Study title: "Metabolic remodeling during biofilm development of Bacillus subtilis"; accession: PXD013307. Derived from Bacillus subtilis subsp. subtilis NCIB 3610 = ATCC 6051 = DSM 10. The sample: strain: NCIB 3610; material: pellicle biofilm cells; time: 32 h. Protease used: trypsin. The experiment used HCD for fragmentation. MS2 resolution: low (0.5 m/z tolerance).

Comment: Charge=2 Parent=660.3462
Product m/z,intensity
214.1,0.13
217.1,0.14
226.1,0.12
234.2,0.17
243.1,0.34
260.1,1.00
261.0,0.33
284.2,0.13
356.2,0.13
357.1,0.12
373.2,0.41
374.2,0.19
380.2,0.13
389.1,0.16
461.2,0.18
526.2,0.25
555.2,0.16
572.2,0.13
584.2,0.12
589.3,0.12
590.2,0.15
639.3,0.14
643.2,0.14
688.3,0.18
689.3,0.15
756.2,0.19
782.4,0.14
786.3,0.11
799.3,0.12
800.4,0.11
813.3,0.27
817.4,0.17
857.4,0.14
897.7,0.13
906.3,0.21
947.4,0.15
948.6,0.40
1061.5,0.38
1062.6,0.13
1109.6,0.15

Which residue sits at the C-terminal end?
Lysine [K].

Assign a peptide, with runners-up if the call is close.
MQLMQVQNLSK
Assignment confidence: 0.99

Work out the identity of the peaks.
217.1: y2-NH3, 234.2: y2, 243.1: b2-NH3, 260.1: b2, 356.2: b3-NH3, 373.2: b3, 461.2: y4, 572.2: y5-NH3, 589.3: y5, 688.3: y6, 799.3: y7-NH3, 947.4: y8

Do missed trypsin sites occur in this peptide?
Count: 0.